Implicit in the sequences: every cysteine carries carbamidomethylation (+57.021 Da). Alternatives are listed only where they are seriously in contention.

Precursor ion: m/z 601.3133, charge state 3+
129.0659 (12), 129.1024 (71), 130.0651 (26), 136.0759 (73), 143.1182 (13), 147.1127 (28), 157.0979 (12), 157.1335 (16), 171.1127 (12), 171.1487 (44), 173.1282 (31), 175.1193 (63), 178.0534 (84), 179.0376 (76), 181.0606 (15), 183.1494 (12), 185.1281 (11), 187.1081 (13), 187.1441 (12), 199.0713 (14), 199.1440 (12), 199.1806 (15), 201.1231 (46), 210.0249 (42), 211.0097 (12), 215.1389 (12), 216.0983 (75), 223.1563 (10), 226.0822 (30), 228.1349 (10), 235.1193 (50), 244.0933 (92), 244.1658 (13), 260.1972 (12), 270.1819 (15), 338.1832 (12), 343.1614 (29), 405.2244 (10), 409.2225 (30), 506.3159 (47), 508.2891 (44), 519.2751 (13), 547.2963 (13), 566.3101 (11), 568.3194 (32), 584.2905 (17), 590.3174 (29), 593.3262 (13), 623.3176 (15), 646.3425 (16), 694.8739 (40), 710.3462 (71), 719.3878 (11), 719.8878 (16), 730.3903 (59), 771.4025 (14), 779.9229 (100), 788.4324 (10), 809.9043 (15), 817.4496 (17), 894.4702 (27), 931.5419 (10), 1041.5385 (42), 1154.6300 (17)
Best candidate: NEVAPHIFAISDVAYR (confidence 99%)
Calculated mass: 1800.9159 Da | Mass error: +1.2 ppm | Matched intensity: 58% | Bond coverage: 13 of 15 | Protein's organism: Dictyostelium discoideum | Precursor neutral mass: 1800.918 Da | Order taken from the database: N1-E2, A9-I10
Peak identities:
y14^2	779.9229
b2	244.0933
a2	216.0983
imm Y	136.0759
y6	710.3462
y1	175.1193
y13^2	730.3903
PH internal	235.1193
IS internal	201.1231
y4	508.2891
y9	1041.5385
y12^2	694.8739
IS-CO internal	173.1282
y3	409.2225
b2-H2O	226.0822
b11^2	590.3174
b3	343.1614
y8	894.4702
y10	1154.6300
y11^2	646.3425
AI-CO internal	157.1335
y5	623.3176
y14-NH3^2	771.4025
VA-CO internal	143.1182
VA internal	171.1127
y2	338.1832
AI internal	185.1281
PHIFA internal	566.3101
VAPH internal	405.2244

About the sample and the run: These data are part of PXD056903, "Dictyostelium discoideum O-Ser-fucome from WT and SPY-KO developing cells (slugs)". This sample is of Dictyostelium discoideum origin. The sample: strain: AX3; genotype: wild type; treatment: immunoprecipitation with anti-O-Ser-fucose antibody; extract: anti-FOS immunoprecipitate. enzyme=trypsin. MS2 spectra: HCD, acquired on Q Exactive Plus.